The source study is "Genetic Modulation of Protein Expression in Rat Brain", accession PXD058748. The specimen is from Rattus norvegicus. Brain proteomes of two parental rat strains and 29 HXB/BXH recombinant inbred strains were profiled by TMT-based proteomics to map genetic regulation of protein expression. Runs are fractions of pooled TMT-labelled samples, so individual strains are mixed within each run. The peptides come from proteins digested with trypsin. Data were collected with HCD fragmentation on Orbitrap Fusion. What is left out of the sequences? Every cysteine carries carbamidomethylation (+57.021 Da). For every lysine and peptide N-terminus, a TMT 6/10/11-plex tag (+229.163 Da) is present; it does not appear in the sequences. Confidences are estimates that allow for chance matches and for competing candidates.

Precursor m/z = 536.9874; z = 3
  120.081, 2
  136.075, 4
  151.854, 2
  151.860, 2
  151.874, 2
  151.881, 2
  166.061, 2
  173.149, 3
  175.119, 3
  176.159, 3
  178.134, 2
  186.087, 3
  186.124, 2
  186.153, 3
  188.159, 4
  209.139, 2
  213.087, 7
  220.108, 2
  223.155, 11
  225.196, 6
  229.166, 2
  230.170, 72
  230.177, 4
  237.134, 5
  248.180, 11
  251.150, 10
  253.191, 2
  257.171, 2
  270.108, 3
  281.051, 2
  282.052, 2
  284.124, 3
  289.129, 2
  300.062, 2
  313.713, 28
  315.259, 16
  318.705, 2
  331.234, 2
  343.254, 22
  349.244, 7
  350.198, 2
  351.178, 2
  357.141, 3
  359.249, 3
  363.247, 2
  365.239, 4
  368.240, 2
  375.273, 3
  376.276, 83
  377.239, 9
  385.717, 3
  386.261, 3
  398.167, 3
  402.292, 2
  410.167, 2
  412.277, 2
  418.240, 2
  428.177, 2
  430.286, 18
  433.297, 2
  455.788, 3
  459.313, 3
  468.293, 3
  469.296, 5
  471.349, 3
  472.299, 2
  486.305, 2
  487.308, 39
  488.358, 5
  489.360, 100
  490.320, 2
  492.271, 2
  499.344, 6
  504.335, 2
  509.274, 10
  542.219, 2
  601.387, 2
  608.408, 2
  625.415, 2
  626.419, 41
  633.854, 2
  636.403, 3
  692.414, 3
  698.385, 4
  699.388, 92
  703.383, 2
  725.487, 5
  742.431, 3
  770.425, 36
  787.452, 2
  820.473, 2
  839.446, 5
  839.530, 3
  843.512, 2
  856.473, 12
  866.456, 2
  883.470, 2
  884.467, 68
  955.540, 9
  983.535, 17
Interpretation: ISGPDANVHLK (very high)
Chemical formula: C66[13C]8H123N17[15N]2O20
Calculated monoisotopic mass: 1607.9401 Da
Error: +0.2 ppm
Share of listed intensity explained: 81%
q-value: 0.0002
Source protein: AHNAK nucleoprotein (Ahnak, A0ABK0LFP9)
Protein positions: 4716-4726
Taxon: Rattus norvegicus
Precursor neutral mass: 1607.940 Da
Fragment assignments: 376.276 y1, 489.360 y2, 626.419 y3, 313.713 y3++, 725.487 y4, 363.247 y4++, 839.530 y5, 455.788 y6++, 633.854 y10++, 343.254 b1, 430.286 b2, 487.308 b3, 699.388 b5, 770.425 b6, 884.467 b7, 983.535 b8, 359.249 y1-NH3, 471.349 y2-H2O, 608.408 y3-H2O, 412.277 b2-H2O, 469.296 b3-H2O, 866.456 b7-H2O, 315.259 a1, 402.292 a2, 459.313 a3, 742.431 a6, 856.473 a7, 955.540 a8, 186.087 int(AN), 209.139 int(VH-CO), 213.087 int(PD), 223.155 int(HL-CO), 237.134 int(VH), 251.150 int(HL), 270.108 int(GPD), 284.124 int(PDA), 351.178 int(NVH), 357.141 int(SGPD), 398.167 int(PDAN), 230.170 intact tag